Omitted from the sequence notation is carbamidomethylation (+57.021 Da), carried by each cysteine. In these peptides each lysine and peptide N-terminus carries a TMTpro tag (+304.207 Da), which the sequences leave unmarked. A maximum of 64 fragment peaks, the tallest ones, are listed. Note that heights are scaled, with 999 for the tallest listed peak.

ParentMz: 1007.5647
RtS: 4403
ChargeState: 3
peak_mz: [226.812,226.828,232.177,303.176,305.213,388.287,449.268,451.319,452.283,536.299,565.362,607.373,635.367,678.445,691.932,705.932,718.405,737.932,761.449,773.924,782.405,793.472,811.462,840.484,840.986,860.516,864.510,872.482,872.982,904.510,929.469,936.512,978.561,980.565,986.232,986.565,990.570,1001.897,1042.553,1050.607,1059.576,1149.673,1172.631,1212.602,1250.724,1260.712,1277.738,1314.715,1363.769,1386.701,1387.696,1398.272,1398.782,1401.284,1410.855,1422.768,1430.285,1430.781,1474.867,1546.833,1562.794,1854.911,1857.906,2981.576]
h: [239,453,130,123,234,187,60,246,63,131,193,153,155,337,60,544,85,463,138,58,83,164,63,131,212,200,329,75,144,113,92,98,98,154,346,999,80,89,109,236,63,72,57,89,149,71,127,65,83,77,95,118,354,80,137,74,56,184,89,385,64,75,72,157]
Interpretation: GSSVM(+15.99)FLKPGDQVSVADLNK [confident, 99%]
Theoretical neutral mass: 3019.6834 Da
Error: -3.7 ppm
Ion assignments:
m/z 451.319: y1
m/z 565.362: y2
m/z 678.445: y3
m/z 793.472: y4
m/z 864.510: y5
m/z 1050.607: y7
m/z 1149.673: y8
m/z 1277.738: y9
m/z 1546.833: y12
m/z 773.924: y12 2+
m/z 449.268: b2
m/z 536.299: b3
m/z 635.367: b4
m/z 782.405: b5
m/z 929.469: b6
m/z 1042.553: b7
m/z 1474.867: b8
m/z 737.932: b8 2+
m/z 872.482: b11 2+
m/z 936.512: b12 2+
m/z 1260.712: y9-NH3
m/z 718.405: b5-CH4SO
m/z 978.561: b7-CH4SO
m/z 1410.855: b8-CH4SO
m/z 607.373: a4
m/z 986.232: parent-CH4SO 3+
m/z 1001.897: parent-NH3 3+
m/z 305.213: intact tag
m/z 872.982: b11 2+ iso1
m/z 986.565: parent-CH4SO 3+ iso1

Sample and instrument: The protease here was trypsin. MS instrument: Orbitrap Fusion Lumos.